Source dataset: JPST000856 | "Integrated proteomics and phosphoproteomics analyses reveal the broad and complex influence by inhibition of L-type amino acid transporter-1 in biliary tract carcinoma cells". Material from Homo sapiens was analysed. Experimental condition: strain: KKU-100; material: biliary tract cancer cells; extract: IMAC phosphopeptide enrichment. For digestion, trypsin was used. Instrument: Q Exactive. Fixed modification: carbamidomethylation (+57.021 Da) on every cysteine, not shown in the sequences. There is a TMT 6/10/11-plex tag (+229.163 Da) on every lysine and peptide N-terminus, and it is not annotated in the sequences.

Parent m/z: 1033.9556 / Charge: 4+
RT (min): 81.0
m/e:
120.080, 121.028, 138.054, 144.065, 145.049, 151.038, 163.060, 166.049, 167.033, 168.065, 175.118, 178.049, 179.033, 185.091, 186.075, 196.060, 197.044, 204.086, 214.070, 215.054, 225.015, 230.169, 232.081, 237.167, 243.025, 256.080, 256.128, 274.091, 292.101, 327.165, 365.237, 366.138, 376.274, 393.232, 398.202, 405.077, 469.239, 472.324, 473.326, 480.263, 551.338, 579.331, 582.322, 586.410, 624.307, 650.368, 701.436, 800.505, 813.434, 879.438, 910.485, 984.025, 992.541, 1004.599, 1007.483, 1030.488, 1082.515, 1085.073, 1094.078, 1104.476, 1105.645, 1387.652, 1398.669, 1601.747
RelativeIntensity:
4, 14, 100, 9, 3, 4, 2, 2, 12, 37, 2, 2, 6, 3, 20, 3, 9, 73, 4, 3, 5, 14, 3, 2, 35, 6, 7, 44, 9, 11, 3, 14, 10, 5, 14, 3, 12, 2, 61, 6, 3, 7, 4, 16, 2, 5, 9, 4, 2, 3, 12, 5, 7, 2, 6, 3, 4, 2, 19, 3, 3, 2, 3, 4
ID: YSVANDTGFVDIPK, glycosylated (about 2148 Da of glycan, composition uncertain), taking the precursor as the M+1 isotope peak (90%)
Observed mass: 4131.793 Da
Marked peaks: 120.080 -> Imm-F | 138.054 -> HexNAc fragment oxonium | 144.065 -> HexNAc fragment oxonium | 168.065 -> HexNAc-2H2O oxonium | 186.075 -> HexNAc-H2O oxonium | 204.086 -> HexNAc oxonium | 230.169 -> tag ion | 237.167 -> y2++ | 274.091 -> NeuAc-H2O oxonium | 292.101 -> NeuAc oxonium | 365.237 -> a1 | 366.138 -> HexHexNAc oxonium | 376.274 -> y1 | 393.232 -> b1 | 473.326 -> y2 | 480.263 -> b2 | 551.338 -> a3 | 579.331 -> b3 | 586.410 -> y3 | 650.368 -> b4 | 701.436 -> y4 | 800.505 -> y5 | 879.438 -> b6 | 992.541 -> Y0++ | 1004.599 -> y7 | 1094.078 -> Y1++ | 1105.645 -> y8 | 1398.669 -> b11